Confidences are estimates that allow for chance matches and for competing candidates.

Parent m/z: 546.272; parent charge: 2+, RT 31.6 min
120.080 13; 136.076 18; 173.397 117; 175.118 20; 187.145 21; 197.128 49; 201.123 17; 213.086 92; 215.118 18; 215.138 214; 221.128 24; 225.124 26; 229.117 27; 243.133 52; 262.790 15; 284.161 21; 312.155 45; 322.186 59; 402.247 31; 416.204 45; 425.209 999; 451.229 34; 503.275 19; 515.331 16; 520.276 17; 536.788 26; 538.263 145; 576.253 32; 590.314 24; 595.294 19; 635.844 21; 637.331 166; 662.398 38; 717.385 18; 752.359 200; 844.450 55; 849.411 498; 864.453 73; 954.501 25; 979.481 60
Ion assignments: 120.08 [Imm-F], 175.12 [y1], 213.09 [internal PD], 215.14 [a2], 225.12 [b2-H2O], 243.13 [b2], 312.16 [internal PDV], 322.19 [y2], 416.20 [y7-H2O(2+)], 425.21 [y7(2+)], 451.23 [y3], 538.26 [y4], 637.33 [y5], 752.36 [y6], 849.41 [y7]
Proposed sequence: ELPDVSEFR - confident
Mods: none
Chemical formula: C48H74N12O17
Calculated monoisotopic mass: 1090.5295 Da
Intensity explained: 77%
Bond coverage: 7 of 8
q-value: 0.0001
Source protein: Glycosyl transferase family 2 (FEAC_13890, A0A0D8FX89)
Position in protein: 3-11
Species: Ferrimicrobium acidiphilum
Precursor neutral mass: 1090.529 Da
Residues whose order the peaks leave open: E1-L2

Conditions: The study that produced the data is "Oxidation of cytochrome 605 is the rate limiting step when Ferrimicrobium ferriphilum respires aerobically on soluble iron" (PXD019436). The sample was sourced from Ferrimicrobium acidiphilum DSM 19497. Conditions of this sample: run type: fraction series; strain: DSM 19497; material: cells; fraction: basic reverse phase fraction 06. Proteolytic enzyme: trypsin. These are HCD spectra acquired on Orbitrap Fusion.